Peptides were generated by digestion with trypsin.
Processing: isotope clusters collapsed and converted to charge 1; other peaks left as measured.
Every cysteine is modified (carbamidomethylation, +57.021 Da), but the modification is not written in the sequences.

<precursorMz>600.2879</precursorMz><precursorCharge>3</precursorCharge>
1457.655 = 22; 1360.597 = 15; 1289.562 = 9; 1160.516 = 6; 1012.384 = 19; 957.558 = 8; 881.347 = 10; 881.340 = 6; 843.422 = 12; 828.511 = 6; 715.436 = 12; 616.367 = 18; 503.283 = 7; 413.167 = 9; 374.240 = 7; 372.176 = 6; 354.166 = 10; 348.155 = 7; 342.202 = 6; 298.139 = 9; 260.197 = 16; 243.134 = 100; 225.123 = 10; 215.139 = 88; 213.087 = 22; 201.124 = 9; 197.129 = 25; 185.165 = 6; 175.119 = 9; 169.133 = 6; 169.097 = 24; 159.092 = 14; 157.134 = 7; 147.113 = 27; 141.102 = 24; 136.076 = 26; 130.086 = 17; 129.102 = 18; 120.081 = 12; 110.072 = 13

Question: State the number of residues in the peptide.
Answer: Residue count: 15.

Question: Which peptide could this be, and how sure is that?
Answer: LEVPAEDAMHEMWLK
Confidence: near certain, 99%

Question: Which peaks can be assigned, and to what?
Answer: y1 (147.113), y2 (260.197), y6 (843.422), y9 (1160.516), y10 (1289.562), y11 (1360.597), y12 (1457.655), b2 (243.134), b3 (342.202), y1-H2O (129.102), y1-NH3 (130.086), b2-H2O (225.123), a2 (215.139), int(PA-CO) (141.102), int(PA) (169.097), int(VP-CO) (169.133), int(VP) (197.129), int(PAE) (298.139), int(PAED) (413.167), imm(H) (110.072), imm(W) (159.092)

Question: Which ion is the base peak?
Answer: The signal at m/z 243.134 is annotated b2: the first 2 residues (LE), charge 1+.